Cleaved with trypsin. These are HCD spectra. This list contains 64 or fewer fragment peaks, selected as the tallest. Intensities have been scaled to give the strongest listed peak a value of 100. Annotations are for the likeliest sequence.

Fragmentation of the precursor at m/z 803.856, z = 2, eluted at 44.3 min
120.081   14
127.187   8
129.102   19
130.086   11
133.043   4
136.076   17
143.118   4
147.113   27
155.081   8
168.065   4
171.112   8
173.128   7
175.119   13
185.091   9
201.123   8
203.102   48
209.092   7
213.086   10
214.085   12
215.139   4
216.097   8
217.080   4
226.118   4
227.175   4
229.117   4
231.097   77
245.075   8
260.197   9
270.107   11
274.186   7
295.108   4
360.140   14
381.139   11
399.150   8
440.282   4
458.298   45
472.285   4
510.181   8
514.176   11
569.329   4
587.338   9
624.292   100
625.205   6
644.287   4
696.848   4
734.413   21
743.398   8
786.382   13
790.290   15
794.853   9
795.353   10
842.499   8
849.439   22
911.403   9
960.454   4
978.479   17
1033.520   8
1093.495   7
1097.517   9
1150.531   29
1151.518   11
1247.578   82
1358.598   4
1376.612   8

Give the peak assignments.
624.29 [y11++]; 1247.58 [y11+]; 231.10 [b2+]; 203.10 [a2+]; 458.30 [y4+]; 1150.53 [y10+]; 147.11 [y1+]; 849.44 [y7+]; 734.41 [y6+]; 129.10 [y1-H2O+]; 978.48 [y8+]; 120.08 [immonium F]; 360.14 [b3+]; 130.09 [y1-NH3+]; 514.18 [internal PGDED]; 270.11 [internal PGD]; 795.35 [parent-NH3++]; 213.09 [b2-H2O+]; 587.34 [y5+]; 260.20 [y2+]; 794.85 [parent-H2O++]; 155.08 [internal PG]; 399.15 [internal EPGD]; 1376.61 [y12+]; 245.08 [internal DE]; 1093.50 [y9+]; 1358.60 [y12-H2O+]; 960.45 [y8-H2O+]; 217.08 [internal DE-CO]; 569.33 [y5-H2O+]; 440.28 [y4-H2O+]; 215.14 [internal TI]

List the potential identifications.
  TEEPGDEDFEPTIK [firm]

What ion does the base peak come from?
At m/z 624.292 the ion is y11++, which denotes the last 11 residues (PGDEDFEPTIK), charge 2+.

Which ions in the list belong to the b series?
b2 and b3.

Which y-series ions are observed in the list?
y1, y2, y4, y5, y6, y7, y8, y9, y10, y11 and y12.